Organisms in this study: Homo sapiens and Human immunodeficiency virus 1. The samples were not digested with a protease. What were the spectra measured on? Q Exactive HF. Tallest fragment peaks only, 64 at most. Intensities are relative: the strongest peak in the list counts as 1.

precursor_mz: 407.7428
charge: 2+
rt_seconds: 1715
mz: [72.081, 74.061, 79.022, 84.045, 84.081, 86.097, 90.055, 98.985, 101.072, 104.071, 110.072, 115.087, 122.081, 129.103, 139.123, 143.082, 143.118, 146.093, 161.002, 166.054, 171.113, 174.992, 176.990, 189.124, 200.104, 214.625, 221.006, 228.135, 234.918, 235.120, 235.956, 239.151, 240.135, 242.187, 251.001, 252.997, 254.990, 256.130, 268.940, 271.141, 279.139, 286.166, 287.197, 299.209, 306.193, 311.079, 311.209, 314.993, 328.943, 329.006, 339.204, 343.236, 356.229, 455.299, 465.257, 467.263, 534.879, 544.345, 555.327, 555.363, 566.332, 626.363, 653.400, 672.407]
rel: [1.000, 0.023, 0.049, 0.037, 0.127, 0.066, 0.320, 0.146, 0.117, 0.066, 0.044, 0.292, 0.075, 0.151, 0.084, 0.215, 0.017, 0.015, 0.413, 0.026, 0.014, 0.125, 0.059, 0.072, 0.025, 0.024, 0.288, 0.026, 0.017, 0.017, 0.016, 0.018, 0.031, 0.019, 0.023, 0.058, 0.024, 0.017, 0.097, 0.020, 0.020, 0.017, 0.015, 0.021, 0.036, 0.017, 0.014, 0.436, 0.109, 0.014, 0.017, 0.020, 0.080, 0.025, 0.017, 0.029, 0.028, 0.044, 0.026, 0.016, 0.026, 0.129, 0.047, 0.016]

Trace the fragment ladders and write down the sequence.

The precursor is at m/z 407.7428, its charge is 2+, and its neutral mass is 813.471 Da.

The y-ion series, read from the C-terminus, with a start of 19.018 (water plus a proton):
y1 90.055: +71.037 = A
y2 189.124: +99.069 = V
y? 544.345: +355.221 = a gap, not read here
y? 672.407: +128.062 = Q
Step from the final y ion to the whole peptide (MH+): 142.07 = a mass that would fit A + A

b ladder, read from the N-terminal end, beginning with a proton (1.007):
b2 143.082: +142.075 = a mass that would fit A + A
b3 271.141: +128.059 = Q
b? 555.327: +284.186 = a gap consistent with K + R
b? 626.363: +71.036 = A
Subtracting water and the last b ion from MH+: 170.10 = a gap consistent with A + V, or G + L/I

These singly charged ions give only part of the sequence: {142.075}Q{284.186}AVA.

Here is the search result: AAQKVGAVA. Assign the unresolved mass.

AA accounts for the 142.075 gap (calc. 142.074).
KVG accounts for the 284.186 gap (calc. 284.185).
Whole peptide: calculated 813.471 Da, measured 813.471.

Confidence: 95%
Peaks accounted for: 90.055: y1 +A, 189.124: y2 +V, 544.345: y6, 672.407: y7 +Q, 143.082: b2 +AA, 271.141: b3 +Q, 555.327: b6 +KVG, 626.363: b7 +A, 171.113: y2-H2O, 115.087: a2, 228.135: VGA internal, 356.229: QKV internal, 72.081: imm. V, 84.045: imm. Q-NH3, 84.081: imm. K-NH3, 101.072: imm. Q